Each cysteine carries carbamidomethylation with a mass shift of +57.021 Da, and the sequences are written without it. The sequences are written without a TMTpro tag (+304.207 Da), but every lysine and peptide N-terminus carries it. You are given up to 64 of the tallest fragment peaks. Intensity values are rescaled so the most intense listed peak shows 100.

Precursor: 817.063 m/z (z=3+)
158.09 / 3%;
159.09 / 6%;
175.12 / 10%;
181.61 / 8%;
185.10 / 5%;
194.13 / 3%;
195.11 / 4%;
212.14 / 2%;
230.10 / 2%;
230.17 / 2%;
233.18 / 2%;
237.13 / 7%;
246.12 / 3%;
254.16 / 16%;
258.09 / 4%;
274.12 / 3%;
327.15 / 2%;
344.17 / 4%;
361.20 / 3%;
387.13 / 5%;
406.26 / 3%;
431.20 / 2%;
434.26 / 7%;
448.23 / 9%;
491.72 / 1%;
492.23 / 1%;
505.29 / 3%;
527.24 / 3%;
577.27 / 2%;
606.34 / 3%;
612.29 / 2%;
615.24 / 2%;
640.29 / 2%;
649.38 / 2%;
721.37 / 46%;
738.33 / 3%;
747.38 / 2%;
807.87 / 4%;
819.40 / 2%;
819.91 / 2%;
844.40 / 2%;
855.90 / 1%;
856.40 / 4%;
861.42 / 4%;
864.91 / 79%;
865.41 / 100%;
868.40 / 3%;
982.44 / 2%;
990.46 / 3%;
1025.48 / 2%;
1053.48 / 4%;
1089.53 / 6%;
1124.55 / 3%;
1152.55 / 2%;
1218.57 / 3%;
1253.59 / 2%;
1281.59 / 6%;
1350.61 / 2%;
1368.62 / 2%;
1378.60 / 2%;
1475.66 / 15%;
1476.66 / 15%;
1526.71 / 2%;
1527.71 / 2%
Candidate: EATDPRPCEVENAVESWR 0.99
Formula: C97[13C]7H162N28[15N]2O36S; Share of listed intensity explained: 83%; Bonds covered: 15 of 17; Protein match: F-actin-capping protein subunit alpha-2 (CAPZA2, P47755)
Peak identities:
158.09,y1-NH3+
159.09,imm. W
175.12,y1+
230.10,internal-PC-CO
246.12,internal-SW-CO
254.16,internal-PR
258.09,internal-PC
274.12,internal-SW
344.17,y2-NH3+
361.20,y2+
387.13,internal-PCE
406.26,a1+
431.20,y3-NH3+
434.26,b1+
448.23,y3+
505.29,b2+
577.27,y4+
606.34,b3+
615.24,internal-PCEVE
640.29,internal-PRPCE
721.37,b4+
738.33,y12++
747.38,y6+
807.87,y13-NH3++
844.40,y7-NH3+
855.90,y14-H2O++
856.40,y14-NH3++
861.42,y7+
864.91,y14++
865.41,y14++ isotope
990.46,y8+
1089.53,y9+
1218.57,y10+
1378.60,y11+
1475.66,y12+
1476.66,y12+ isotope

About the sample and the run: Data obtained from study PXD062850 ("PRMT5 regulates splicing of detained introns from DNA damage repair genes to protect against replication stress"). The biological source of the sample is Homo sapiens. Sample details: material: Merkel cell carcinoma cells. Protein digestion was performed with trypsin. Instrument and fragmentation method: Orbitrap Eclipse, HCD.